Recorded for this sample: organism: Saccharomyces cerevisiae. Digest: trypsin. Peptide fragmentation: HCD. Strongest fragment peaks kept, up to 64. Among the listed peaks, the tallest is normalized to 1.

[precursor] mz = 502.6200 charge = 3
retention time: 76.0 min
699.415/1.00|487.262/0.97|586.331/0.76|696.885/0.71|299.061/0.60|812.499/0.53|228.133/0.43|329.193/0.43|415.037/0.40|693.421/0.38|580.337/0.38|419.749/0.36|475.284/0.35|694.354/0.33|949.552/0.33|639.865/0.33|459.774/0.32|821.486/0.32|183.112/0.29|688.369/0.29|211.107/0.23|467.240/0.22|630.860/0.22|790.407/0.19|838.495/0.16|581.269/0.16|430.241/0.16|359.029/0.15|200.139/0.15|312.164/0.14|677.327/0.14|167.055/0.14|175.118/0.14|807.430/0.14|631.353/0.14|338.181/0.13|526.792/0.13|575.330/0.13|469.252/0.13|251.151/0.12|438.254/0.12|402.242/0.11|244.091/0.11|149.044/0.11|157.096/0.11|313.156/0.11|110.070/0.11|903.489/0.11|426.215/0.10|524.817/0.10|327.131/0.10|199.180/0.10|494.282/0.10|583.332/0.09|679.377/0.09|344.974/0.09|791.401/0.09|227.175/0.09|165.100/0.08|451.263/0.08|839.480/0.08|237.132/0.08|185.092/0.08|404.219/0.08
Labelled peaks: y1 (175.118) | y3 (329.193) | y3(2+) (165.100) | y4 (430.241) | y5 (487.262) | y6 (586.331) | y7 (699.415) | y8 (812.499) | y9 (949.552) | y9(2+) (475.284) | y10(2+) (524.817) | y12(2+) (639.865) | y13(2+) (696.885) | b2 (228.133) | b6 (694.354) | b7 (807.430) | b7(2+) (404.219) | y3-17 (312.164) | y5-18 (469.252) | y12-18(2+) (630.860) | y12-17(2+) (631.353) | y13-17(2+) (688.369) | b2-17 (211.107) | b6-17 (677.327) | b7-17 (790.407) | b8-17 (903.489) | b11-18(2+) (580.337) | a2 (200.139) | VG internal (157.096) | IL-28 internal (199.180) | IL internal (227.175) | NE internal (244.091) | HI internal (251.151) | TVH internal (338.181) | TVHI internal (451.263) | immonium H (110.070)
Sequence: LNETVHILVGTPGR
Match confidence: almost certain, 99%
Mods: none | Molecular formula: C66H112N20O20 | Error: +1.3 ppm | Measured neutral mass: 1504.838 Da | Stretches of unproven order: E3-T4, P12-G13